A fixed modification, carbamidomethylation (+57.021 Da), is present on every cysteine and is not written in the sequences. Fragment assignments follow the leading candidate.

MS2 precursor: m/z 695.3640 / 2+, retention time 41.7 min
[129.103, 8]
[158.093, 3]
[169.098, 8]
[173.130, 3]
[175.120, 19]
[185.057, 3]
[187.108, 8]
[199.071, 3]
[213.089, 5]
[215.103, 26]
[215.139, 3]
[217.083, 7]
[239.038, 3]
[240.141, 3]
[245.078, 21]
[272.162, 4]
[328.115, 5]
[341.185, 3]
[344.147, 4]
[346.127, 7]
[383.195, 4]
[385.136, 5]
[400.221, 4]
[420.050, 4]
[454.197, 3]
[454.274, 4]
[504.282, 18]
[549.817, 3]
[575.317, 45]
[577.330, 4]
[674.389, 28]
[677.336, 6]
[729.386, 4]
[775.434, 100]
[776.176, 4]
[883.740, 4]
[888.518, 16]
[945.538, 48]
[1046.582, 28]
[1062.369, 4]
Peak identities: 175.120 is y(1); 504.282 is y(4); 575.317 is y(5); 674.389 is y(6); 775.434 is y(7); 888.518 is y(8); 945.538 is y(9); 1046.582 is y(10); 215.103 is b(2); 344.147 is b(3); 158.093 is y(1)-NH3; 400.221 is y(3)-NH3; 187.108 is a(2); 215.139 is int(IT); 217.083 is int(DE-CO); 245.078 is int(DE); 272.162 is int(TGI); 328.115 is int(DET-H2O); 346.127 is int(DET)
Best hit: VDETGITVASLER (99%)
Precursor mass error: -0.9 ppm
Intensity explained: 82%
Bonds covered: 9 of 12
Protein: Zinc finger CCCH domain-containing protein 15 (ZC3H15, Q8WU90)
Residues: 342-354
Protein's organism: Homo sapiens
Order not fixed by the main ion series: V1-D2, S10-E12

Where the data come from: The material is from Homo sapiens. The method of fragmentation was HCD.